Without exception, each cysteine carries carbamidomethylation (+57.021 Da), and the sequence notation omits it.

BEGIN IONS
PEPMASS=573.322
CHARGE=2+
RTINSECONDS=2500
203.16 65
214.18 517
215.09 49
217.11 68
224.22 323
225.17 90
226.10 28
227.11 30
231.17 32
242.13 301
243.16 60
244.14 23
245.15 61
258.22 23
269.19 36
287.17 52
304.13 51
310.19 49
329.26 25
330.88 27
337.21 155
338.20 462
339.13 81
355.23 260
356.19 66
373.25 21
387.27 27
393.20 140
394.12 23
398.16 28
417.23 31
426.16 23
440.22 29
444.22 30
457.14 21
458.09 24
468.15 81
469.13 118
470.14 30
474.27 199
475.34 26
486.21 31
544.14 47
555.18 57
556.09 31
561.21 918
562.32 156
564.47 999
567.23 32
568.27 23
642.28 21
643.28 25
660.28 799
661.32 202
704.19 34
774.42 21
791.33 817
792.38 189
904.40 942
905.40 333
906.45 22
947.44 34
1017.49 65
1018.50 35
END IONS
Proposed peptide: QLLMVSGIER 99%
Modified residues: none
Theoretical neutral mass: 1144.6274 Da
From protein: Aspartate--tRNA(Asp/Asn) ligase (aspS, O32038)
Location: 205-214
Protein's organism: Bacillus subtilis
Observed mass: 1144.629 Da
Order taken from the database: E9-R10
Fragment ions: y2 (304.13) | y3 (417.23) | y4 (474.27) | y5 (561.21) | y6 (660.28) | y7 (791.33) | y8 (904.40) | y9 (1017.49) | b2 (242.13) | b3 (355.23) | b4 (486.21) | y4-NH3 (457.14) | y6-H2O (642.28) | y6-NH3 (643.28) | b3-H2O (337.21) | b3-NH3 (338.20) | b4-H2O (468.15) | b4-NH3 (469.13) | b5-H2O (567.23) | a2 (214.18) | parent-H2O++ (564.47) | b3 M+1 (356.19) | b4-NH3 M+1 (470.14) | y4 M+1 (475.34) | y5 M+1 (562.32) | y6 M+1 (661.32) | y7 M+1 (792.38) | y8 M+1 (905.40) | y9 M+1 (1018.50)

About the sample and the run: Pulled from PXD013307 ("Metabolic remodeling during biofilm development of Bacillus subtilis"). Species sampled: Bacillus subtilis subsp. subtilis NCIB 3610 = ATCC 6051 = DSM 10. Sample conditions: strain: NCIB 3610; material: pellicle biofilm cells; time: 32 h. Protease: trypsin. The method of fragmentation was HCD. Expect fragment mass errors of up to 0.5 m/z.